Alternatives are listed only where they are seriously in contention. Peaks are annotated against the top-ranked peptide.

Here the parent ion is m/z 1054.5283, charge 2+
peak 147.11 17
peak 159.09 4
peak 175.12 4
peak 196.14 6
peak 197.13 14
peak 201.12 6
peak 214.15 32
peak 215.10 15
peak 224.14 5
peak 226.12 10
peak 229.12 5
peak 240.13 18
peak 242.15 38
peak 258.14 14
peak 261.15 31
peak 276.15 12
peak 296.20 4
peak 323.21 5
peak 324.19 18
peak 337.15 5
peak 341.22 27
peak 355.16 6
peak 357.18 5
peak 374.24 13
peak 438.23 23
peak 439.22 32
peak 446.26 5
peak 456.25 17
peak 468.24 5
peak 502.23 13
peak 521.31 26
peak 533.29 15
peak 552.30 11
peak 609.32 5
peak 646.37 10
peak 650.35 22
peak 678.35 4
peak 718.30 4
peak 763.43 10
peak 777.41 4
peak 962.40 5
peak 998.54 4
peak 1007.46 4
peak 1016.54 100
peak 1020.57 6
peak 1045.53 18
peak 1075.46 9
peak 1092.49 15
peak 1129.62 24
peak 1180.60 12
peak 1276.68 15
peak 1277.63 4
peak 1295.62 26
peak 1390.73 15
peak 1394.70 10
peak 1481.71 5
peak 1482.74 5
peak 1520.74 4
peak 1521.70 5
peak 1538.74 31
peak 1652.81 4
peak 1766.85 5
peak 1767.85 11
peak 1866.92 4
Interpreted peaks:
* 147.11 = y1
* 159.09 = imm W
* 240.13 = b2
* 258.14 = y2-H2O
* 276.15 = y2
* 337.15 = b3-H2O
* 355.16 = b3
* 446.26 = y4
* 502.23 = b4
* 533.29 = y5
* 646.37 = y6
* 718.30 = b6
* 1016.54 = y9
* 1075.46 = b9-NH3
* 1092.49 = b9
* 1129.62 = y10
* 1276.68 = y11
* 1390.73 = y12
Peptide candidates: {"[-17.0265]-QKDFSENFLPSWLSAVEK": "strong, 90%"}
PTMs: cyclisation to pyroglutamate on the N-terminus; Calculated monoisotopic mass: 2107.0262 Da; Error: +7.5 ppm; Intensity explained: 35%; Bond coverage: 12 of 17; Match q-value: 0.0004; Observed mass: 2107.042 Da
Likely interfering peptide: QLVDLGSVDC[+57.0215]GSLLEFLNK (2+), giving b2 242.15, y2 261.15, b3 341.22, y3 374.24, b4 456.25, y4 521.31, y5 650.35, y6 763.43, y9 1020.57, y10 1180.60, y11 1295.62, y14 1538.74, y16 1766.85

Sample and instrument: This one is from Trichoplax sp. H2. The sample: material: whole animals. Protease used: trypsin. Which instrument and fragmentation? Q Exactive and HCD.